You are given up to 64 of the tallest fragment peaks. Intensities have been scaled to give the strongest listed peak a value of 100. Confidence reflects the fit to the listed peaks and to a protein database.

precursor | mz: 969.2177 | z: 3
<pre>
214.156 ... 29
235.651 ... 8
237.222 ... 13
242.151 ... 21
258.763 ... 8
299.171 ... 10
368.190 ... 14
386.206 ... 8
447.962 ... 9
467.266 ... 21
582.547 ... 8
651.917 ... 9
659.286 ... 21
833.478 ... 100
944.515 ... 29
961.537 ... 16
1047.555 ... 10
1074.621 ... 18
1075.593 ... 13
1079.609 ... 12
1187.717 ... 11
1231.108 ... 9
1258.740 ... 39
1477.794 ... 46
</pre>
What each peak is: 833.478 -> y7, 961.537 -> y8 +Q, 1074.621 -> y9 +L, 1187.717 -> y10 +L, 1258.740 -> y11 +A, 242.151 -> b2 +(+57.02)-AL, 299.171 -> b3 +G, 386.206 -> b4 +S, 1079.609 -> b11, 1477.794 -> b15, 944.515 -> y8-NH3, 368.190 -> b4-H2O, 467.266 -> b5-H2O, 214.156 -> a2
Rank 1: (+57.02)-ALGSVGPVDLLVNNAAVALLQPFLEVTK
Chance of being right: 0.40
Next best: something else 0.60
Precursor neutral mass: 2904.631 Da

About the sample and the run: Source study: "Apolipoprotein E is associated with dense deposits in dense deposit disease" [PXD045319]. The sample originates from Homo sapiens. Sample conditions: material: laser-microdissected glomeruli (FFPE kidney biopsy). The digestion used trypsin.